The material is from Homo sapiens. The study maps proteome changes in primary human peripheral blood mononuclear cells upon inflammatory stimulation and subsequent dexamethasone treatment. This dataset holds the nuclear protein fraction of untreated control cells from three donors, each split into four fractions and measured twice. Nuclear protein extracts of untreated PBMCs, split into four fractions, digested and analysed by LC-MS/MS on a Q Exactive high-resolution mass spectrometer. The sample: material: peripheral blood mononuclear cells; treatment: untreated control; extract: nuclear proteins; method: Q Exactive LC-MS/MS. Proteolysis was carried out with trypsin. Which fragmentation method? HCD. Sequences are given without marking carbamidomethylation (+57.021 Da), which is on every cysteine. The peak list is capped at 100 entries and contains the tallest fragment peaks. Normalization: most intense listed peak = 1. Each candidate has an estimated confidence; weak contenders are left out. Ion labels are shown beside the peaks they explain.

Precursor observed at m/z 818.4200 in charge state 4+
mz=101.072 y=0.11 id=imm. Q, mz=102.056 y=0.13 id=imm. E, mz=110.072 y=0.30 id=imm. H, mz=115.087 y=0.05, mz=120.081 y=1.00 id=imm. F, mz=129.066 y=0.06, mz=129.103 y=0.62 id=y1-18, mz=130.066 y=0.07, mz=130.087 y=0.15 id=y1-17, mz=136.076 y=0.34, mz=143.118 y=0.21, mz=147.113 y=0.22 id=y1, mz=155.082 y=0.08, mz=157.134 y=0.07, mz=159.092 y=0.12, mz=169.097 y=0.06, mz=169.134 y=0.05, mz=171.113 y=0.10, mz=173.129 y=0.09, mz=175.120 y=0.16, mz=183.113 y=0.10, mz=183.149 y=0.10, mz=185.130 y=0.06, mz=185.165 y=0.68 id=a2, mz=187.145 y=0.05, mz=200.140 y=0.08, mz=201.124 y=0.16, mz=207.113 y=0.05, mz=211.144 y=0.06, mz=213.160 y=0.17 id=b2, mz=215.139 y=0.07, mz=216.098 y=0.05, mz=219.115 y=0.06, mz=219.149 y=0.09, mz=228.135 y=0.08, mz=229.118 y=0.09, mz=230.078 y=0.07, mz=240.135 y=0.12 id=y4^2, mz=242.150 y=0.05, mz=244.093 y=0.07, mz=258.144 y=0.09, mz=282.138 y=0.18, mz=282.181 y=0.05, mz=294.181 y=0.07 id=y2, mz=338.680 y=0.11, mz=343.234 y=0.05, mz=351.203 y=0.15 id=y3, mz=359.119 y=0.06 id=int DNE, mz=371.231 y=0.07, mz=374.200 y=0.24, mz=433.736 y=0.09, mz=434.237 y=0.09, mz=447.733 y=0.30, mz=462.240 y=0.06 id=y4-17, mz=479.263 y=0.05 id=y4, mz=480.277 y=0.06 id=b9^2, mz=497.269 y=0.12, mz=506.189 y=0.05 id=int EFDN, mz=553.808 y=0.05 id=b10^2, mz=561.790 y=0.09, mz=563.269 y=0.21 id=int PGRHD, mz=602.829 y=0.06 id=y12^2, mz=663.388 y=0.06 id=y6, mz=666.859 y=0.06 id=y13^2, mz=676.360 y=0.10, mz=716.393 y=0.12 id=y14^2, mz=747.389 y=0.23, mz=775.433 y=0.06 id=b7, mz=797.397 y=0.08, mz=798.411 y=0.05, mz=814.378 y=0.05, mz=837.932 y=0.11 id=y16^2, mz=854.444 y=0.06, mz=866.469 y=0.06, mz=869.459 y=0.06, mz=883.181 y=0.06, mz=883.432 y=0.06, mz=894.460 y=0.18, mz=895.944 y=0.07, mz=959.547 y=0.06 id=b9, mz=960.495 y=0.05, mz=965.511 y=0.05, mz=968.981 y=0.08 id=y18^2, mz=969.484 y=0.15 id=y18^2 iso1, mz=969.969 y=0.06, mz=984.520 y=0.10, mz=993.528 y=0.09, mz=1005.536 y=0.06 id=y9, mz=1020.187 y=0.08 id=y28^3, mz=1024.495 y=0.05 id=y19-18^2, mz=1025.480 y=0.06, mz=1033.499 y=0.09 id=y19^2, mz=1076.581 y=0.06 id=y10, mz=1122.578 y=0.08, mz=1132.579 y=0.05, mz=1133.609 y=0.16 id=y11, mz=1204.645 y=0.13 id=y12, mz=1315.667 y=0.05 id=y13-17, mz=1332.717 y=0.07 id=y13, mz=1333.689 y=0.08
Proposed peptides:
1. LVPGRHDIAFVEFDNEVQAGAARDALQGFK (confident)
PTMs: none
Molecular formula: C146H224N42O44
Theoretical neutral mass: 3269.6582 Da
Mass error: -2.2 ppm
Cleavages seen: 18 of 29
Organism: Homo sapiens
Precursor neutral mass: 3269.651 Da